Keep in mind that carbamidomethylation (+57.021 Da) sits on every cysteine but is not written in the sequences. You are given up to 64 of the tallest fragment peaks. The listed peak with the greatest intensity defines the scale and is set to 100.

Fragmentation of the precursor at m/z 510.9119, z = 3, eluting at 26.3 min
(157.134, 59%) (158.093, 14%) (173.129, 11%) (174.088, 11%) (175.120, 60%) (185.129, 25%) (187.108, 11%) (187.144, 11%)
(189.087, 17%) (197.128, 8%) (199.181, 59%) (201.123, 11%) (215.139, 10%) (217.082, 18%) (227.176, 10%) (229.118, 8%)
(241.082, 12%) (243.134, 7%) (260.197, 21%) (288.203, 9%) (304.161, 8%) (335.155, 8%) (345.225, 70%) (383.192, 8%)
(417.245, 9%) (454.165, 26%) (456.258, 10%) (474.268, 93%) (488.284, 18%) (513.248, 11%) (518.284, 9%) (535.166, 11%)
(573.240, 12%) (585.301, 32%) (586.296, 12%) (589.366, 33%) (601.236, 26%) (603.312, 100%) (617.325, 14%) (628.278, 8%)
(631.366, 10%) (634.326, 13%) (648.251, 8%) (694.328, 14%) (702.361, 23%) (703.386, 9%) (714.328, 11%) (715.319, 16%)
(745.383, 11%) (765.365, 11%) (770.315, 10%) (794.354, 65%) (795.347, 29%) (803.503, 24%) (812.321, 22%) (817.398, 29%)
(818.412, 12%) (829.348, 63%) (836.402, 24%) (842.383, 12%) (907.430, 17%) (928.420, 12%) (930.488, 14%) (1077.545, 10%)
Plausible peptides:
1) NSDHFIDVEEGIR (prob. 99%)
Mods: none
Molecular formula: C65H99N19O24
Calculated mass: 1529.7110 Da
Error: +1.8 ppm
Share of listed intensity explained: 48%
Order not shown by the fragments: N1-H4
Marked peaks: y1-NH3 = 158.093, a2 = 174.088, y1 = 175.120, ID-CO internal = 201.123, ID internal = 229.118, y2 = 288.203, y3 = 345.225, b4 = 454.165, y4-H2O = 456.258, y4 = 474.268, DHFI internal = 513.248, a5 = 573.240, y5-H2O = 585.301, b5 = 601.236, y5 = 603.312, b6 = 714.328, b7-NH3 = 812.321, y7 = 817.398, b7 = 829.348, b8 = 928.420, y8 = 930.488, y9 = 1077.545

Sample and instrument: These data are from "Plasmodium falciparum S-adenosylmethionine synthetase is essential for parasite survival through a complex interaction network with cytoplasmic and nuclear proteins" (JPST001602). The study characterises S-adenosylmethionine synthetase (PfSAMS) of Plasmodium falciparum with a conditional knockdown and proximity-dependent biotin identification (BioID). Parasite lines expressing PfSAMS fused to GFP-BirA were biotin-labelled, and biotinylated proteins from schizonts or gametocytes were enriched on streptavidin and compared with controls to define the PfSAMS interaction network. Sample conditions: organism: Plasmodium falciparum; strain: NF54; extract: streptavidin pull-down of biotinylated proteins; method: nanoLC-MS/MS Orbitrap Exploris 480 DDA positive mode. Enzyme used for proteolysis: trypsin. The data were collected using HCD fragmentation.